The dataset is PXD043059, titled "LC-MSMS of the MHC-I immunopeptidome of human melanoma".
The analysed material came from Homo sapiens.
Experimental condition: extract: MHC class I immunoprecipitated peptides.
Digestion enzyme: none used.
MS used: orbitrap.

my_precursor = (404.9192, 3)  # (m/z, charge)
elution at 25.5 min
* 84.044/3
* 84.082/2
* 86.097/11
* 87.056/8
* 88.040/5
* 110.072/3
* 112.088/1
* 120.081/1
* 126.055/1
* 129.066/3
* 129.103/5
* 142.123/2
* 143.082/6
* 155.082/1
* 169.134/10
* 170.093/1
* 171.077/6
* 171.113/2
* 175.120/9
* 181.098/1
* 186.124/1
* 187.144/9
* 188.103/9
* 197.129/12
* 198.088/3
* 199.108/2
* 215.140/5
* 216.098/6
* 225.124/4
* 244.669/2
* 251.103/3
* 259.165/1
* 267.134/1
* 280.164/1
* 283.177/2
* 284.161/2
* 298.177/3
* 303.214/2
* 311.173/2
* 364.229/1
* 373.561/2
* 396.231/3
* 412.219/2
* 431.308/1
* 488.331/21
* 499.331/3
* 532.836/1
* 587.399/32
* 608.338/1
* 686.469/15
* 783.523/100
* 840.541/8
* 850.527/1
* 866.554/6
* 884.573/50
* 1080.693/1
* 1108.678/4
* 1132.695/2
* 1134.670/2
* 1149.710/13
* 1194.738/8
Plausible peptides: {"NTITPVVGKKR": "firm"}
Modifications: none
Formula: C53H97N17O15
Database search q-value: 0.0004
From protein: Chromodomain-helicase-DNA-binding protein 8 (CHD8, Q9HCK8)
Location: 534-544
Precursor neutral mass: 1211.736 Da
Identified fragments: {"y7": 783.523, "y8": 884.573, "y5": 587.399, "y4": 488.331, "y6": 686.469, "internal PV": 197.129, "Imm-L/I": 86.097, "internal PV-28": 169.134, "internal TI-28": 187.144, "a2": 188.103, "y1": 175.120, "a1": 87.056, "b2": 216.098, "y8-18": 866.554, "internal TI": 215.140, "b2-18": 198.088, "y9^2+": 499.331, "internal TPV": 298.177, "internal TP-28": 171.113, "Imm-K-17": 84.082, "internal TP": 199.108, "y2": 303.214, "y4^2+": 244.669, "b4-18": 412.219, "b3-18": 311.173, "y3": 431.308, "internal TP-18": 181.098, "internal GK": 186.124, "Imm-R-17": 112.088, "internal TPV-18": 280.164, "b6-18": 608.338, "y10-18": 1080.693}